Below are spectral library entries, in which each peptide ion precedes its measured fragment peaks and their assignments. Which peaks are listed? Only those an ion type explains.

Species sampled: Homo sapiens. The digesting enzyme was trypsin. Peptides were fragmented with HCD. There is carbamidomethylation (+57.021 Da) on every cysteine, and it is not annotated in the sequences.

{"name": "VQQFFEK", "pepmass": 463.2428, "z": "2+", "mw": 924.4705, "mz": [698.35, 228.13, 809.38, 681.33, 826.41, 570.29, 211.11, 404.70, 680.34, 423.23, 413.71, 454.73, 147.11, 276.16, 356.19, 808.40, 258.15, 200.14, 120.08, 129.10, 552.24, 130.09, 277.12, 257.12, 339.16, 503.26, 276.14, 779.37], "intensity": [100, 55, 37, 35, 34, 26, 24, 23, 17, 15, 15, 14, 9, 7, 6, 5, 5, 5, 4, 4, 4, 4, 3, 2, 2, 2, 1, 1], "annotation": ["y5", "b2", "y6-NH3", "y5-NH3", "y6", "y4", "b2-NH3", "y6-H2O++", "y5-H2O", "y3", "y6++", "prec-NH3++", "y1", "y2", "b3", "y6-H2O", "y2-H2O", "a2", "imm F", "y1-H2O", "internal QFFE", "y1-NH3", "internal FE", "internal QQ", "b3-NH3", "b4", "internal QF", "b6"]}
Confidence: very strong, 99%

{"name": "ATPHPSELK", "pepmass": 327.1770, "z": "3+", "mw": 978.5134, "mz": [573.32, 129.10, 110.07, 145.10, 147.11, 260.20, 130.09, 314.13, 173.09, 427.22, 355.69, 296.12, 476.27, 371.23, 555.31, 710.38, 287.16, 692.37, 404.22, 389.24, 102.06, 242.19, 330.17, 451.19, 548.24, 346.69, 155.08, 101.11, 458.26], "intensity": [100, 61, 52, 52, 37, 30, 29, 28, 26, 19, 16, 14, 13, 8, 8, 7, 6, 6, 6, 6, 5, 5, 4, 4, 3, 3, 3, 3, 2], "annotation": ["y5", "y1-H2O", "imm H", "a2", "y1", "y2", "y1-NH3", "internal PSE", "b2", "internal PSEL", "y6++", "internal PSE-H2O", "y4", "y3-H2O", "y5-H2O", "y6", "y5++", "y6-H2O", "y7++", "y3", "imm E", "y2-H2O", "internal SEL", "internal HPSE", "internal PHPSE", "y6-H2O++", "b2-H2O", "imm K", "y4-H2O"]}
Confidence: very strong, 99%

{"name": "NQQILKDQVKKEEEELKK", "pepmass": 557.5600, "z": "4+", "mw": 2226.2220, "mz": [129.10, 147.11, 130.09, 101.07, 226.08, 102.06, 904.46, 243.11, 751.90, 886.45, 1032.55, 815.94, 275.21, 775.42, 580.83, 694.39, 582.00, 743.39, 806.95, 544.31, 101.11, 388.29, 225.10], "intensity": [100, 17, 16, 11, 9, 9, 8, 8, 7, 3, 3, 3, 3, 3, 3, 2, 2, 2, 2, 2, 2, 2, 2], "annotation": ["y1-H2O", "y1", "y1-NH3", "imm Q", "b2-NH3", "imm E", "y7", "b2", "y12++", "y7-H2O", "y8", "y13++", "y2", "y6", "y9++", "y11++", "y14+++", "y12-NH3++", "y13-H2O++", "y13+++", "imm K", "y3", "b2-H2O"]}
Confidence: strong, 90%

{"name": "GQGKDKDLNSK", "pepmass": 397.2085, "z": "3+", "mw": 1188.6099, "mz": [129.10, 502.77, 169.06, 365.18, 576.30, 461.27, 130.09, 186.09, 147.11, 558.29, 348.19, 234.15, 819.42, 704.39, 494.27, 186.12, 344.19, 493.76, 429.25, 216.14, 301.15, 513.75], "intensity": [100, 59, 40, 38, 25, 25, 23, 21, 21, 18, 17, 17, 15, 14, 9, 9, 6, 6, 6, 5, 5, 5], "annotation": ["y1-H2O", "y9++", "b2-NH3", "b7++", "y5", "y4", "y1-NH3", "b2", "y1", "y5-H2O", "y3", "y2", "y7", "y6", "y9-NH3++", "internal GK", "y6-NH3++", "y9-H2O++", "internal GKDK", "y2-H2O", "internal GKD", "b10-NH3++"]}
Confidence: very strong, 99%